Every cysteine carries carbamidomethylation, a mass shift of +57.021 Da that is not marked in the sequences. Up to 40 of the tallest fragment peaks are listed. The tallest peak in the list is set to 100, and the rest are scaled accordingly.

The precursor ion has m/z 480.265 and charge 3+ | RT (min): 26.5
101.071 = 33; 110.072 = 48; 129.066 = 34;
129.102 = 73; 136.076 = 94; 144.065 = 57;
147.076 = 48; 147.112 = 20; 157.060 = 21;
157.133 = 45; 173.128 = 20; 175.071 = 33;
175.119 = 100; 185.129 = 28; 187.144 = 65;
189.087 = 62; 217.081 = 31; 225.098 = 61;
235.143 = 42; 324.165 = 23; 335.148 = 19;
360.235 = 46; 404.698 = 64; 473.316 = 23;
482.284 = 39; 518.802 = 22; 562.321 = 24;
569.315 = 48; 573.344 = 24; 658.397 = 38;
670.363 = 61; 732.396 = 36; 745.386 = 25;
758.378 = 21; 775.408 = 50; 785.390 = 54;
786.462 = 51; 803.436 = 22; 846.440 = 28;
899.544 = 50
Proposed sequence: DTVSHIQGQIGKR
Match probability: 99%
Formula: C60H103N21O20 | Cleavages seen: 9 of 12 | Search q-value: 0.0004 | From protein: Glycogen [starch] synthase (DPMN_010027, A0A9D4N0R5) | Residues: 351-363 | Species: Dreissena polymorpha | Precursor neutral mass: 1437.773 Da | Stretches of unproven order: D1-T2, G8-Q9, G11-K12
Peak annotations:
101.071,Q immonium
110.072,H immonium
175.119,y1
189.087,a2
217.081,b2
324.165,int VSH
360.235,y3
473.316,y4
518.802,y9 2+
562.321,y10 2+
658.397,y6
786.462,y7
899.544,y8

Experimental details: Biological source: Dreissena polymorpha. Enzyme: trypsin. Tandem mass spectra were obtained on Q Exactive.